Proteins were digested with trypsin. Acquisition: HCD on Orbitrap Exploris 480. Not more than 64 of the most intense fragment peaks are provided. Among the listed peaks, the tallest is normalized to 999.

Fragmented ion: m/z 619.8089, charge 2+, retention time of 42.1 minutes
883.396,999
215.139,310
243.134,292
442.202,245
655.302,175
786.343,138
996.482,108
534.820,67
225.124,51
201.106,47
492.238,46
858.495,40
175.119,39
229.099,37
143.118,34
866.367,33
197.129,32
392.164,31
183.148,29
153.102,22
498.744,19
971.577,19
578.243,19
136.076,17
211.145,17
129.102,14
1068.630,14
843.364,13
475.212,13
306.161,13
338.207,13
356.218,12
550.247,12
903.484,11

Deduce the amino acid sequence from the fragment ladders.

Neutral precursor mass: 1237.603 Da, from m/z 619.8089 at charge 2+.

We read the y series from the C-terminus, starting from water plus a proton (19.018):
y1 175.119: +156.101 = R
y2 306.161: +131.042 = M
y3 492.238: +186.077 = W
y4 655.302: +163.064 = Y
y5 786.343: +131.041 = M
y6 883.396: +97.053 = P
y7 996.482: +113.086 = L/I
What remains between the final y ion and the whole peptide (MH+)? 242.13 = a gap, perhaps E + L/I, or K + N

With a proton (1.007) as the starting point, the b ladder from the N-terminus reads:
b2 243.134: +242.127 = a gap, perhaps E + L/I, or K + N
b3 356.218: +113.084 = L/I

Partial sequence: [242.127]LPMYWMR. Leu and Ile weigh the same, so both are written L.

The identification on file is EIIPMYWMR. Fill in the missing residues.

242.127: EI, 242.127 by calculation
The whole peptide comes to 1237.599 Da, against 1237.603 measured.

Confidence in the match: 99%
Fragment annotation:
175.119 y1
306.161 y2
492.238 y3
655.302 y4
786.343 y5
883.396 y6
442.202 y6 2+
996.482 y7
498.744 y7 2+
243.134 b2
356.218 b3
475.212 y3-NH3
866.367 y6-NH3
225.124 b2-H2O
338.207 b3-H2O
215.139 a2
183.148 int(IP-CO)
201.106 int(PM-CO)
211.145 int(IP)
229.099 int(PM)
392.164 int(PMY)
578.243 int(PMYW)
136.076 Imm-Y